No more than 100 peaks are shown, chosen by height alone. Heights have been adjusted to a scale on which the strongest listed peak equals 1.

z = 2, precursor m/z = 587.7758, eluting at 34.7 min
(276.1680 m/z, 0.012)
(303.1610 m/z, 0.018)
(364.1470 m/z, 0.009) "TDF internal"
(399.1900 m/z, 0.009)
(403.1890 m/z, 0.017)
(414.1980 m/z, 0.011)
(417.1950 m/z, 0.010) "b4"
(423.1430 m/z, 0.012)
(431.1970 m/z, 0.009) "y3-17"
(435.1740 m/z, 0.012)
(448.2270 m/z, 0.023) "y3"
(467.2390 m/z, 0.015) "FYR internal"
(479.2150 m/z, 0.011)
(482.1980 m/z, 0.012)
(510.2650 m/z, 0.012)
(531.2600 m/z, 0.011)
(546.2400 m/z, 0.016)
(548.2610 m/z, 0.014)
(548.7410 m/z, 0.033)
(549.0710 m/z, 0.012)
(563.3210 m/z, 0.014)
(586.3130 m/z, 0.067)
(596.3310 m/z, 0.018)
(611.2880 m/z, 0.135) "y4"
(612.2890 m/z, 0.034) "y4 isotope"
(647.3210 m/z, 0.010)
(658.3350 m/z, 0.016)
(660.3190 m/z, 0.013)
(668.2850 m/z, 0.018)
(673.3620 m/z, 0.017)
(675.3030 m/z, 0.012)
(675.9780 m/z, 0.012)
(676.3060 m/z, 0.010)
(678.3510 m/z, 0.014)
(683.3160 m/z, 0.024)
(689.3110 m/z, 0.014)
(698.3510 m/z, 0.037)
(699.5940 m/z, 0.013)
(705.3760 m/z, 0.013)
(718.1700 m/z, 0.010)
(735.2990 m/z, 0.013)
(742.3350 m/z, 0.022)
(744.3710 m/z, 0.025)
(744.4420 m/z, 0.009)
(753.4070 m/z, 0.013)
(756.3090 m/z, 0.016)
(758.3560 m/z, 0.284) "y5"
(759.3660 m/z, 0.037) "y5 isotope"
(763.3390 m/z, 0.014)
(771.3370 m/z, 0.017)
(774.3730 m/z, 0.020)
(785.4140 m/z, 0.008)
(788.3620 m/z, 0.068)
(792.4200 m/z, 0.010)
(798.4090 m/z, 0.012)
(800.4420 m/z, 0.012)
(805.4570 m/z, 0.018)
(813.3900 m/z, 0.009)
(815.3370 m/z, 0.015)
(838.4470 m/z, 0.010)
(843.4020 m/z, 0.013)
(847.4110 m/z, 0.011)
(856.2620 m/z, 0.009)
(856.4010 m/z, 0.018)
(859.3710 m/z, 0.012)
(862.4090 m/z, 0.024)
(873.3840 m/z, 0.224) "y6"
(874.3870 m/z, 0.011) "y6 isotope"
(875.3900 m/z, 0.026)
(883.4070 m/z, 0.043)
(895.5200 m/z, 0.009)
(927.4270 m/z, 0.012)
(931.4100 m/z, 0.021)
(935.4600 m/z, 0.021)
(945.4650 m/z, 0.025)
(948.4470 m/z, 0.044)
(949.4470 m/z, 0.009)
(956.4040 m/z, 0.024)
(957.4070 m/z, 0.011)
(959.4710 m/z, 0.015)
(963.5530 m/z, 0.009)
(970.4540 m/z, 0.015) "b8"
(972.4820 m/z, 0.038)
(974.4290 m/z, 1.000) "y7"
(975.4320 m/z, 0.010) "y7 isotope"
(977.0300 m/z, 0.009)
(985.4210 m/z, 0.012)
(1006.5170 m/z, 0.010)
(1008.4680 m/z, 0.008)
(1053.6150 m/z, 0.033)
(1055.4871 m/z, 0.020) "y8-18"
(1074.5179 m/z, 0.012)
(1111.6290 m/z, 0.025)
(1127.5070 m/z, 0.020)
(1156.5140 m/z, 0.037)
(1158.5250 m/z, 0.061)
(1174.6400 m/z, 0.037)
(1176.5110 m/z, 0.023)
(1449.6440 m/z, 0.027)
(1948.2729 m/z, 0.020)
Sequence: TVTDFYRSW, probability 99%
PTMs: none; Chemical formula: C55H75N13O16; Calculated monoisotopic mass: 1173.5455 Da; Mass error: -7.2 ppm; Matched intensity: 54%; Cleavages seen: 6 of 8

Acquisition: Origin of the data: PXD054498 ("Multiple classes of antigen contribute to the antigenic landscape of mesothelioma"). Taxon: Homo sapiens. The peptides went into the measurement without being digested by a protease. Acquisition was done on Bruker Daltonics timsTOF series.